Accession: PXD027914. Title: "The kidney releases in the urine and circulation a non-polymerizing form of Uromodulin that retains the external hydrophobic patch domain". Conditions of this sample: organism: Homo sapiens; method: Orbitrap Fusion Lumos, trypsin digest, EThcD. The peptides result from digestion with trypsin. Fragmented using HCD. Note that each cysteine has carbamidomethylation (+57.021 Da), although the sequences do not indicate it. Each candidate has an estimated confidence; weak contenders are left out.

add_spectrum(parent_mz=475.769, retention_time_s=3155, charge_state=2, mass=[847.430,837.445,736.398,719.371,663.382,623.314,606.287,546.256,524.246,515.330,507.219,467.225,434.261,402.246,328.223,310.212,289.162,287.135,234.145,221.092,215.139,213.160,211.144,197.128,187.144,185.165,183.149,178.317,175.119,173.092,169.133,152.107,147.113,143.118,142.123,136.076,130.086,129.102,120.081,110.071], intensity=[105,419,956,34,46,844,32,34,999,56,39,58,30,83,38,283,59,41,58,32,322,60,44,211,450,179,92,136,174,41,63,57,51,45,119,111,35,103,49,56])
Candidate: LTLVGYER - very high, 99%
Explained intensity: 79%
Bonds covered: 6 of 7
Observed mass: 949.523 Da
Labelled peaks: 524.246 [y4], 736.398 [y6], 623.314 [y5], 187.144 [a2], 837.445 [y7], 215.139 [b2], 310.212 [b3-H2O], 197.128 [b2-H2O], 185.165 [internal LV-CO], 175.119 [y1], 136.076 [imm. Y], 213.160 [internal LV], 467.225 [y3], 287.135 [y2-NH3], 507.219 [y4-NH3], 328.223 [b3], 719.371 [y6-NH3], 606.287 [y5-NH3], 221.092 [internal GY]